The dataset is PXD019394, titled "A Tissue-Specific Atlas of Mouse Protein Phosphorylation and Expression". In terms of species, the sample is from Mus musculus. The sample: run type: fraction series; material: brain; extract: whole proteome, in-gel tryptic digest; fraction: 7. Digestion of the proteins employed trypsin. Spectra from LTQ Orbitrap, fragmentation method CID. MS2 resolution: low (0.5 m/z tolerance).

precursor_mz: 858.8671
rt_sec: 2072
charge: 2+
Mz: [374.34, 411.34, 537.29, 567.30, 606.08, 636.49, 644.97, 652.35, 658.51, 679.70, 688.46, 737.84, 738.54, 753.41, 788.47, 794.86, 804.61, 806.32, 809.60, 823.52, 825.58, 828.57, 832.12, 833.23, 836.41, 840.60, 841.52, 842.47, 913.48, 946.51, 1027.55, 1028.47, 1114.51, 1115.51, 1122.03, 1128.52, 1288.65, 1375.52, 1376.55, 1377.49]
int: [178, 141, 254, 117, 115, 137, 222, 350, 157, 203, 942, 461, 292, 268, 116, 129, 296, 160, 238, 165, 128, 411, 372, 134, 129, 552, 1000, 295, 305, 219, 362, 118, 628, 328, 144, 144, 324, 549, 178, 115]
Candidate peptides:
- ELVSC(+71.04)SNC(+57.02)TDYQAR	strong, 90%
Modified residues: propionamide on C5 and carbamidomethylation on C8
Mass error: -2.7 ppm
Explained intensity: 54%
Bond coverage: 10 of 13
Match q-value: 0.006
Source protein: Serine--tRNA ligase, cytoplasmic (Sars1, P26638)
Organism: Mus musculus
Order not shown by the fragments: E1-L2, Q12-R14
Fragment assignments:
mz,ion
374.34,y3
411.34,b4-H2O
537.29,y4
644.97,y10²⁺
652.35,y5
688.46,y11²⁺
737.84,y12²⁺
753.41,y6
804.61,b7
913.48,y7
946.51,b8-H2O
1027.55,y8
1028.47,y8 iso1
1114.51,y9
1115.51,y9 iso1
1288.65,y10
1375.52,y11
1376.55,y11 iso1